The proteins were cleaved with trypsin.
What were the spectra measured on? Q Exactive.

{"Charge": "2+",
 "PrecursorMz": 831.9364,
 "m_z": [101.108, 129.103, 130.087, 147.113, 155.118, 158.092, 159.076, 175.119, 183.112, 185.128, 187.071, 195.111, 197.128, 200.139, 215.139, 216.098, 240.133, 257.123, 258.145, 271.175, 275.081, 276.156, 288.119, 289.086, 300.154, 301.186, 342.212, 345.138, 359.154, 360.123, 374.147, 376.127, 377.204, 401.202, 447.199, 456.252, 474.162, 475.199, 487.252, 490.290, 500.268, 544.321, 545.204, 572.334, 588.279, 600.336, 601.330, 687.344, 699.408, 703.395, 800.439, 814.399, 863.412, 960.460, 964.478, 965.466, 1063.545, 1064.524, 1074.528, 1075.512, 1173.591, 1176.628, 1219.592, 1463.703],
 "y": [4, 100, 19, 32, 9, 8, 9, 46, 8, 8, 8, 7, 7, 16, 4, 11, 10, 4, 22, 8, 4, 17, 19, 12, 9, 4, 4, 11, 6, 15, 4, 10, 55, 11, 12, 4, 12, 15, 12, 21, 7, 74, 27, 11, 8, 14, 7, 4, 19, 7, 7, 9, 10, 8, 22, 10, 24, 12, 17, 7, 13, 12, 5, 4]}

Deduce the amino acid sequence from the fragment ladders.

The neutral mass of the precursor (m/z 831.9364, 2+) is 1661.858 Da.

Starting from water plus a proton (19.018), the y series reads from the C-terminus:
y1 147.113: +128.095 = K
y2 276.156: +129.043 = E
y3 377.204: +101.048 = T
y4 490.290: +113.086 = L/I
y6 703.395: +213.105 = tentatively G + R, or N + V, order unknown
y8 964.478: +261.083 = tentatively C(+57.02) + T, or M(+15.99) + N, order unknown
y9 1063.545: +99.067 = V
y10 1176.628: +113.083 = L/I
Last y ion to whole peptide (MH+): 486.24 = an open gap

Start at 1.007 (a proton) and follow the b series from the N-terminus:
b2 200.139: +199.132 = tentatively A + K, order unknown
b3 301.186: +101.047 = T
b ion 487.252: +186.066 = tentatively W, or A + D, or E + G, order unknown
b ion 600.336: +113.084 = L/I
b ion 699.408: +99.072 = V
b ion 1074.528: +375.120 = an open gap
b ion 1173.591: +99.063 = V

Joining the ladders at b 1074.528 and y 703.395: 114.05 = N

So far the sequence reads <199.132>T<186.066>LV<261.083>NVLTEK, with masses in place of the unread parts. Any L could be I.

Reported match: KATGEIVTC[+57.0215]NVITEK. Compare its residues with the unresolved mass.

The gap of 199.132 is KA, calculated 199.132.
The gap of 186.066 is GE, calculated 186.064.
The gap of 261.083 is TC[+57.0215], calculated 261.078.
Its calculated mass is 1661.866 Da, and the precursor gives 1661.858.

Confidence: secure, 99%
Assigned peaks:
- a1, 101.108
- y1-H2O, 129.103
- y1-NH3, 130.087
- y1, 147.113
- b2-NH3, 183.112
- b2, 200.139
- y2-H2O, 258.145
- y2, 276.156
- TGE internal, 288.119
- GEI internal, 300.154
- b3, 301.186
- ATGE internal, 359.154
- C[+57.0215]NV internal, 374.147
- TC[+57.0215]N internal, 376.127
- y3, 377.204
- TGEI internal, 401.202
- VTC[+57.0215]N internal, 475.199
- b5, 487.252
- y4, 490.290
- y5-NH3, 572.334
- b6, 600.336
- b7, 699.408
- y6, 703.395
- y8, 964.478
- y9, 1063.545
- b10, 1074.528
- b11, 1173.591
- y10, 1176.628